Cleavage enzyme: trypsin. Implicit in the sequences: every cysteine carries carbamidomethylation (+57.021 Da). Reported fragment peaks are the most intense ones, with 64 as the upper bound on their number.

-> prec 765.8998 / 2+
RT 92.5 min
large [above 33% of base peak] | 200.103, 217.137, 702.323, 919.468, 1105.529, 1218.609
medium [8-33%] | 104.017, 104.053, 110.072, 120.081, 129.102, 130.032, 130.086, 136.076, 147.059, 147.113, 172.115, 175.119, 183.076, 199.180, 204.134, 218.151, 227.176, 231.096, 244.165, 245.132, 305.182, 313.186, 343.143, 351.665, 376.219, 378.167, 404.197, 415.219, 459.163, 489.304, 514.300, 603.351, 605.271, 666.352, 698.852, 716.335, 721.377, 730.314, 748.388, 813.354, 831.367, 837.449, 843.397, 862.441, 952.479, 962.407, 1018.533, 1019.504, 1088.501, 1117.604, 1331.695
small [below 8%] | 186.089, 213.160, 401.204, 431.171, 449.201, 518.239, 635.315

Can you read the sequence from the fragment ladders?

The precursor's neutral mass is 1529.785 Da, given m/z 765.8998 and charge 2+.

y ions: C-terminus first, starting mass water plus a proton (19.018):
y1 147.113: +128.095 = K
y2 218.151: +71.038 = A
y3 305.182: +87.031 = S
y4 376.219: +71.037 = A
y5 489.304: +113.085 = L/I
y6 603.351: +114.047 = N
y8 837.449: +234.098 = a gap that fits A + Y, or F + S, or H + P (order open)
y9 952.479: +115.030 = D
y10 1105.529: +153.050 = H(+15.99)
y11 1218.609: +113.080 = L/I
y12 1331.695: +113.086 = L/I
MH+ exceeds the last y ion by 199.10, corresponding to a gap that fits A + Q (order open)

From a start of one proton (1.007), the b ions read from the N-terminal end:
b2 200.103: +199.096 = a gap that fits A + Q (order open)
b3 313.186: +113.083 = L/I

That gives {199.096}LLH[Oxidation]D{234.098}NLASAK; these steps do not settle the rest. Read L as L or I.

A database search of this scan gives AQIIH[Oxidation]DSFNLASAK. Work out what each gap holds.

- AQ: calculated 199.096, observed 199.096
- SF: calculated 234.100, observed 234.098
Whole peptide: calculated 1529.784 Da, measured 1529.785.

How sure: probable
Explained peaks: 147.113: y(1), 218.151: y(2), 305.182: y(3), 376.219: y(4), 489.304: y(5), 603.351: y(6), 837.449: y(8), 952.479: y(9), 1105.529: y(10), 1218.609: y(11), 1331.695: y(12), 666.352: y(12)²⁺, 200.103: b(2), 313.186: b(3), 129.102: y(1)-H2O, 130.086: y(1)-NH3, 1088.501: y(10)-NH3, 721.377: y(13)-H2O²⁺, 183.076: b(2)-NH3, 110.072: immonium H, 120.081: immonium F